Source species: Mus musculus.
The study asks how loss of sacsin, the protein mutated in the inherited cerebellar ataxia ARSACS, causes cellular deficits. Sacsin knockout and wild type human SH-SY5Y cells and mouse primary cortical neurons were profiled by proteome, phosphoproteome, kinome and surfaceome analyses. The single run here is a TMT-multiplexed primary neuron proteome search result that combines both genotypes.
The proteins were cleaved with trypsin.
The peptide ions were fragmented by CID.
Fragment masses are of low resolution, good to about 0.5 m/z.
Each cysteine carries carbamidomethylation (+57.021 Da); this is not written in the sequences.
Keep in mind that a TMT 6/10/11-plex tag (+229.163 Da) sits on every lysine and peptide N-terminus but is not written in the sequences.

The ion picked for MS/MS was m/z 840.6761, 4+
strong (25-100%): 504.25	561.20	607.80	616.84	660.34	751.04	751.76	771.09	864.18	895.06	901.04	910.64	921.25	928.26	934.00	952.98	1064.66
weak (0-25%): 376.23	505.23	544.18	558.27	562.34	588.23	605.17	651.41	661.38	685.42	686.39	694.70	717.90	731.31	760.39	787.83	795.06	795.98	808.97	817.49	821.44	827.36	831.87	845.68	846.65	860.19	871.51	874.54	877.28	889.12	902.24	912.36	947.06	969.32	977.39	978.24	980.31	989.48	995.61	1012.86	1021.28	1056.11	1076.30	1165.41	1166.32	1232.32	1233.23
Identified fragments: 376.23 [y1+]; 504.25 [y2+]; 505.23 [y2+ isotope]; 544.18 [y3-NH3+]; 561.20 [y3+]; 562.34 [y3+ isotope]; 616.84 [b9++]; 660.34 [y4+]; 661.38 [y4+ isotope]; 731.31 [y5+]; 771.09 [y13++]; 817.49 [b13++]; 845.68 [b14++]; 864.18 [y15++]; 910.64 [b15++]; 921.25 [y16++]; 977.39 [y17++]; 1021.28 [y18++]; 1064.66 [y19++]; 1165.41 [b20++]
Suggested sequence: TAYSCYGTVSSLNGEPEQGVAVEAVGQK, 90%
PTMs: only the fixed ones
Calculated mass: 3358.6757 Da
Mass error: -0.1 ppm
Intensity explained: 45%
Bond coverage: 13 of 27
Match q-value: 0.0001
Measured neutral mass: 3358.675 Da
Order not shown by the fragments: T1-V9, P16-V20, A21-E23